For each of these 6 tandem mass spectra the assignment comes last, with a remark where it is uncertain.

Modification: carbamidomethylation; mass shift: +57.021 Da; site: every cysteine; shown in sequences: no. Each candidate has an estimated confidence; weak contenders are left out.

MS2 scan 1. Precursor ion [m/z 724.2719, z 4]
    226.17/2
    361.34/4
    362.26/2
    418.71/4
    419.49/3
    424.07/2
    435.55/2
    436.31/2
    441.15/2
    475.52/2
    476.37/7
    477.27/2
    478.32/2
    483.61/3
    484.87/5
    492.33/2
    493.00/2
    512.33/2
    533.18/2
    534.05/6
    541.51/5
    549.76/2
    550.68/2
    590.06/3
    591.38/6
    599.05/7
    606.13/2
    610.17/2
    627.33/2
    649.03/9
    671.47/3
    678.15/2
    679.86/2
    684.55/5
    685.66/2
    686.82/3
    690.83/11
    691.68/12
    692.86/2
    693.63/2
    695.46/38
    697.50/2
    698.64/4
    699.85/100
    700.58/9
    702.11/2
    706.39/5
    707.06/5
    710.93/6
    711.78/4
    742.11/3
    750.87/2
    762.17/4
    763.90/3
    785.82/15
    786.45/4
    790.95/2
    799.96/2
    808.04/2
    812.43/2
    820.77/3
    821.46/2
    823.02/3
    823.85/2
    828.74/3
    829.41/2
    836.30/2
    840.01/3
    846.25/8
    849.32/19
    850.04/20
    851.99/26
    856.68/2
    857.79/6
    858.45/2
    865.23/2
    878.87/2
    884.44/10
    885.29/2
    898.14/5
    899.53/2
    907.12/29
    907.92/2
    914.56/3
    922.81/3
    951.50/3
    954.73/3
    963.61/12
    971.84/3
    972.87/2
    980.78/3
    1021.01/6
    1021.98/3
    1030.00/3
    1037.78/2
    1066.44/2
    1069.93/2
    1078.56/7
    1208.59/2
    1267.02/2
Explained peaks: none
What it could be: unidentified

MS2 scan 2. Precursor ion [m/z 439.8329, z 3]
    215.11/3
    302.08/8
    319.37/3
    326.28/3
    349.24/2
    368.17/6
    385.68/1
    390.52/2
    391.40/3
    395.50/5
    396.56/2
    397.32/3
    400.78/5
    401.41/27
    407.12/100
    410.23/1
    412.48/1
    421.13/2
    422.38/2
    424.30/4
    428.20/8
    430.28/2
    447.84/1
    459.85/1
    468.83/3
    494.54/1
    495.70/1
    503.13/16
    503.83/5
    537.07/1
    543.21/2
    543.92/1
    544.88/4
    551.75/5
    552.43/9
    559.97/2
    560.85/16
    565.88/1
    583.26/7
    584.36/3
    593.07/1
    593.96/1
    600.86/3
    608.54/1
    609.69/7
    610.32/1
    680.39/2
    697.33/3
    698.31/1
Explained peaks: y9^2 544.88; y4-H3PO4 428.20; y5-H3PO4 543.21; p-H3PO4^3 407.12
What it could be:
#1 EVDCDGDGT[+79.9663]IR as its M+1 isotope	good, 95%

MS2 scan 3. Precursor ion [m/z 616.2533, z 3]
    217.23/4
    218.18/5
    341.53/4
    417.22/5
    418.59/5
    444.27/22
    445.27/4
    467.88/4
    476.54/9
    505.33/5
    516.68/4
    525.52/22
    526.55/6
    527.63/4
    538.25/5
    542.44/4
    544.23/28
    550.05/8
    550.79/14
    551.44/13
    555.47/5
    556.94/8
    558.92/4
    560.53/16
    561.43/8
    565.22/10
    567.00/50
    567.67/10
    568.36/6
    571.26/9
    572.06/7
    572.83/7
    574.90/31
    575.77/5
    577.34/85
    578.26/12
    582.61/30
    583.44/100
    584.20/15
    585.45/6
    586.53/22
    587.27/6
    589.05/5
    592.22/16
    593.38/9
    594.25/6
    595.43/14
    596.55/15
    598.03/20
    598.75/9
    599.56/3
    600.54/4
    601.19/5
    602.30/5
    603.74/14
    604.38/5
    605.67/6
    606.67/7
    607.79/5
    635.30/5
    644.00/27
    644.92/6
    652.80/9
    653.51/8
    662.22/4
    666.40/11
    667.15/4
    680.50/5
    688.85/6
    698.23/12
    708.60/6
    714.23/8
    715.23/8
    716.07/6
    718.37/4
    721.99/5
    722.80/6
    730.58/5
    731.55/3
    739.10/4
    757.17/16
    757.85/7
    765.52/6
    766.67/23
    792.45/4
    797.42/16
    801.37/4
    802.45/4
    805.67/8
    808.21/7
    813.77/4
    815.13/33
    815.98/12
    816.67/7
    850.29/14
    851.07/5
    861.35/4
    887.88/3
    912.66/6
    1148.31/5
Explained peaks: y2 +AK 218.18; y4 +PE 444.27; y6 +SS[+79.9663] 698.23; y7 +V 797.42; y12^2 715.23; b2 +SE 217.23; b4 +SL 417.22; b10^2 574.90; b15^2 850.29; y12-H3PO4^2 666.40; y14-H3PO4^2 766.67; b9-H3PO4^2 476.54; b12-H3PO4^2 652.80; b15-H3PO4^2 801.37; b14^2 or y14^2 815.13; p-H3PO4^3 583.44; y4+i 445.27
What it could be:
#1 SESLGHRS[+79.9663]DVSS[+79.9663]PEAK as its M+1 isotope	fair, 75%
#2 SESLGHRS[+79.9663]DVS[+79.9663]SPEAK as its M+1 isotope	speculative, 10%
#3 something unlisted	speculative, 15%

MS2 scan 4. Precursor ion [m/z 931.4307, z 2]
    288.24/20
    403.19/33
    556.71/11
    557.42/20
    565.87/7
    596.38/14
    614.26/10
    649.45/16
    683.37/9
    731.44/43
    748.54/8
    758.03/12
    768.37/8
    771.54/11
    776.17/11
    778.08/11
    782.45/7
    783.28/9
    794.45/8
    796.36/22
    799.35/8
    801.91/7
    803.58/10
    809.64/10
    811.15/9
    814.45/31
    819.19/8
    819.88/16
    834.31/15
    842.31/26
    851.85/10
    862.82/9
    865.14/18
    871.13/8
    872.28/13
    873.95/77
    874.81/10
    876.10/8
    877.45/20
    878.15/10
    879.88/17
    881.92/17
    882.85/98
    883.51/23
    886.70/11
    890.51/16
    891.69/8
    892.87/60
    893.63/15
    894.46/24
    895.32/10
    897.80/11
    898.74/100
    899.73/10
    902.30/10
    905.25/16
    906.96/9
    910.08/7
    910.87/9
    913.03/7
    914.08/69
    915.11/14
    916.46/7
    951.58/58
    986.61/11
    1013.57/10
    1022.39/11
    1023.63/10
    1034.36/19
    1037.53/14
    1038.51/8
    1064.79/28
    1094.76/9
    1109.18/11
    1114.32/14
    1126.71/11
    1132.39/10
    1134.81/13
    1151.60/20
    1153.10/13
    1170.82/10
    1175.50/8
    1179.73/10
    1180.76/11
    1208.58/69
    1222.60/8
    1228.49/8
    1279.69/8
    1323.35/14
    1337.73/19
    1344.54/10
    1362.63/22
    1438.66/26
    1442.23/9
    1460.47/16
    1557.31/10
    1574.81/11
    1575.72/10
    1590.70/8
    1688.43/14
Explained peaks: y6 768.37; y10 1222.60; b10 1208.58; y12-H2O^2 731.44; p-H3PO4^2 881.92
What it could be:
#1 SFFEQKPTKDPQNS[+79.9663]K as its M+1 isotope	speculative, 30%
#2 something unlisted	fair, 70%

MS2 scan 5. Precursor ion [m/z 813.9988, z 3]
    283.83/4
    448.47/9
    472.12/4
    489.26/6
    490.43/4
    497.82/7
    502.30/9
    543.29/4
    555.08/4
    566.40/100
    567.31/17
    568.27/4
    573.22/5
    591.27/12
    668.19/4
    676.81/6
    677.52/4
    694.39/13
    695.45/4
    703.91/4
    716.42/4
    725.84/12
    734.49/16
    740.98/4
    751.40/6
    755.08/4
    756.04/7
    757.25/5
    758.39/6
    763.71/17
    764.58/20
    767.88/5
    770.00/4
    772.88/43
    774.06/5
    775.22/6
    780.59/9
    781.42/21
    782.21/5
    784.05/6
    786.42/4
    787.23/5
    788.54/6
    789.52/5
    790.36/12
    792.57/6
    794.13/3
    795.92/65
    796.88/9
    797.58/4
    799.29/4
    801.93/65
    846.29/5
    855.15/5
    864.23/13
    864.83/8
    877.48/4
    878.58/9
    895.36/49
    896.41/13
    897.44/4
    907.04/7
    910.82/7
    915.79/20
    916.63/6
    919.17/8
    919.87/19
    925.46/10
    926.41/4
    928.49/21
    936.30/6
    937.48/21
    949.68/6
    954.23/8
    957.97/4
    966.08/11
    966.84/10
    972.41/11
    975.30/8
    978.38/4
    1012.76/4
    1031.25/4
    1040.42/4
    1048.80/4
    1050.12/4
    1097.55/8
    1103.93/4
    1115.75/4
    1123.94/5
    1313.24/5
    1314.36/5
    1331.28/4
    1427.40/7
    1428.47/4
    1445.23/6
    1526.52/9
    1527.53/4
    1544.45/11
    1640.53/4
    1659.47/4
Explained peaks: y7 975.30; b8 978.38; b15^2 878.58; y17-H3PO4^2 1050.12; b6-H2O 694.39; b14-H3PO4^2 756.04; b14-H2O^2 795.92; y13^2 or y14-H3PO4^2 864.23; b6-H2O+i 695.45
What it could be:
#1 EIEENPS[+79.9663]VEIDESGFWYCR as its M+1 isotope	speculative, 30%
#2 something unlisted	fair, 70%

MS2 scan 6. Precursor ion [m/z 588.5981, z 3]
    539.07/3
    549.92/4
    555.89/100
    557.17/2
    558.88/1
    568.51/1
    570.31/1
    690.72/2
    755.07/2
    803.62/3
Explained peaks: y13^2 755.07; p-H3PO4^3 555.89
What it could be:
#1 SS[+79.9663]ESDLLAFAEKEEK as its M+1 isotope	speculative, 20%
#2 S[+79.9663]SESDLLAFAEKEEK as its M+1 isotope	speculative, 20%
#3 SSES[+79.9663]DLLAFAEKEEK as its M+1 isotope	speculative, 5%
#4 something unlisted	tentative, 55%

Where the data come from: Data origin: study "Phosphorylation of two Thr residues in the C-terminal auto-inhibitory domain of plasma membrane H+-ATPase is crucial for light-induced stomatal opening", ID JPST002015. Species sampled: Arabidopsis thaliana. enzyme=trypsin. MS used: LTQ Orbitrap. Expect fragment mass errors of up to 0.5 m/z.